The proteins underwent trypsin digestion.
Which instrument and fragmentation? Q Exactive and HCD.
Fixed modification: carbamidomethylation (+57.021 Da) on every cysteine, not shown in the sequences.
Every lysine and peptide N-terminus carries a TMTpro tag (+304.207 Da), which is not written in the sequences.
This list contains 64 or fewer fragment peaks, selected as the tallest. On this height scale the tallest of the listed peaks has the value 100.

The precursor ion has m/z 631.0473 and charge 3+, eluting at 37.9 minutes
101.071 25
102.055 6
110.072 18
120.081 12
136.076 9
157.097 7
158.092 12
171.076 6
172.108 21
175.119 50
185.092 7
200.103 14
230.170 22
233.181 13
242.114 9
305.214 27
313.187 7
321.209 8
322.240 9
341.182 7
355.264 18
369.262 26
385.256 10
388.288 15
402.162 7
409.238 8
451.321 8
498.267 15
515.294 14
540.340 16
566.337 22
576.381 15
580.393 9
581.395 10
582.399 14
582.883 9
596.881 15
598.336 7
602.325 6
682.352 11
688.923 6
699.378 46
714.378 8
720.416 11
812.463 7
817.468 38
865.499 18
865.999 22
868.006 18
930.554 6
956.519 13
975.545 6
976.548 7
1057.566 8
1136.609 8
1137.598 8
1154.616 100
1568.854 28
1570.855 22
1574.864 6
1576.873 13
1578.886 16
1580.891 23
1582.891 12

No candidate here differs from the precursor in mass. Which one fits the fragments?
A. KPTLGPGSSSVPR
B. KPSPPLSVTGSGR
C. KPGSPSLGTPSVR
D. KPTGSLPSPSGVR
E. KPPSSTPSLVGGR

Option D.

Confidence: secure
Interpreted peaks:
y1-NH3: 158.092
y1: 175.119
int(PSG): 242.114
intact tag: 305.214
int(PSGV): 341.182
b1(2+): 369.262
y5-NH3: 498.267
y5: 515.294
b5(2+): 540.340
b6(2+): 596.881
y6: 602.325
y7-NH3: 682.352
b8(2+): 688.923
y7: 699.378
y8: 812.463
y10: 956.519
y11: 1057.566
y12-H2O: 1136.609
y12-NH3: 1137.598
y12: 1154.616